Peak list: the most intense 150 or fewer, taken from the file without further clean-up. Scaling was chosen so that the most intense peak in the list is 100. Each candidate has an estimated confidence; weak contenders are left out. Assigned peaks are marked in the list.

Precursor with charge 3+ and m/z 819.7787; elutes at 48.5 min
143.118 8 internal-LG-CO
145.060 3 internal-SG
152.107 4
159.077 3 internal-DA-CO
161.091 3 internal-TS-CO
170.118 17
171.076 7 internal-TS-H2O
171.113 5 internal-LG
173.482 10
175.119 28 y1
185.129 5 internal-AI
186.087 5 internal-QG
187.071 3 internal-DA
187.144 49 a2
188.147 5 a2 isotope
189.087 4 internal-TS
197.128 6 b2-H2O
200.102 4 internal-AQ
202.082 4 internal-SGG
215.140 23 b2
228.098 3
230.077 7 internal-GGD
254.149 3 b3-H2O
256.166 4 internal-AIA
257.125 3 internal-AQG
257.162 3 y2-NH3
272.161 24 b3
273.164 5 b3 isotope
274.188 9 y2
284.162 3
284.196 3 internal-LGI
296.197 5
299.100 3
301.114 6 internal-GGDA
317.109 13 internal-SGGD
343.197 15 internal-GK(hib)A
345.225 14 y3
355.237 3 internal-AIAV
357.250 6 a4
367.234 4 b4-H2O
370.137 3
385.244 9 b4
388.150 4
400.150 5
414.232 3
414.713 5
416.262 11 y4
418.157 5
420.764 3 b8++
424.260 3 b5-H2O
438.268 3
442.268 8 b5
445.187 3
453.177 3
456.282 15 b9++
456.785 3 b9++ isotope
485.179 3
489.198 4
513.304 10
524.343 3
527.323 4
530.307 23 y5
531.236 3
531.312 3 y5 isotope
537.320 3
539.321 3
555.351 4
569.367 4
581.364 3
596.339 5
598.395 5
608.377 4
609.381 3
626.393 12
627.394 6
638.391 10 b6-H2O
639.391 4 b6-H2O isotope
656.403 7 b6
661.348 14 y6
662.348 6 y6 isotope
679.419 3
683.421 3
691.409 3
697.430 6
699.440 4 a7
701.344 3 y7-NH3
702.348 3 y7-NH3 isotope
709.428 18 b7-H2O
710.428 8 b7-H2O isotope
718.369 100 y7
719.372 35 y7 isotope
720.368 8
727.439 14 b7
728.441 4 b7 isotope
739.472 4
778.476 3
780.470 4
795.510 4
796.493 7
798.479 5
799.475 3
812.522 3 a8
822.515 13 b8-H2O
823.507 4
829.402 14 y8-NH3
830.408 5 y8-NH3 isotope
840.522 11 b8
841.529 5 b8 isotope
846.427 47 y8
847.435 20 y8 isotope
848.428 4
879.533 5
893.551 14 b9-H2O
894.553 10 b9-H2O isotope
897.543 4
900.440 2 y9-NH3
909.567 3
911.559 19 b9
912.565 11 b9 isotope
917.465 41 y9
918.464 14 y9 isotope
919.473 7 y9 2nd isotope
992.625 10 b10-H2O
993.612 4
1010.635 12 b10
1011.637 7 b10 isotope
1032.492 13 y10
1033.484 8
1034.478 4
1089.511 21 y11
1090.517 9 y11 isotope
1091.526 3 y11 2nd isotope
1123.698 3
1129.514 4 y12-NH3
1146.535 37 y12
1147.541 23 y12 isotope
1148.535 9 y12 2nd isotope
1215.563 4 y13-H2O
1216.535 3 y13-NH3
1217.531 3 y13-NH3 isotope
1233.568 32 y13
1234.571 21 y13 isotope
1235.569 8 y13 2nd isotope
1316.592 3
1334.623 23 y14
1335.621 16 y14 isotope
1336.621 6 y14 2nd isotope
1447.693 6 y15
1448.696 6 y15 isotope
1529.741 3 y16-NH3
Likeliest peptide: TLGIGK(hib)AIAVLTSGGDAQGMNAAVR [0.90]
Mods: hydroxyisobutyrylation on K6 | Formula: C104H181N31O35S | Protein: ATP-dependent 6-phosphofructokinase, muscle type (Pfkm, P47857) | Protein's organism: Mus musculus | Residues the ladder does not order: T1-L2

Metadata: The material is from Mus musculus. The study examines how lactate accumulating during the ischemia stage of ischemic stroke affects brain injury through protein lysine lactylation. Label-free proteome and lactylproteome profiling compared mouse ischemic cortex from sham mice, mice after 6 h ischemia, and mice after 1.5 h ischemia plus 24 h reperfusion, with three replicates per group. enzyme=trypsin. Fragmentation: HCD; instrument: Q Exactive Plus.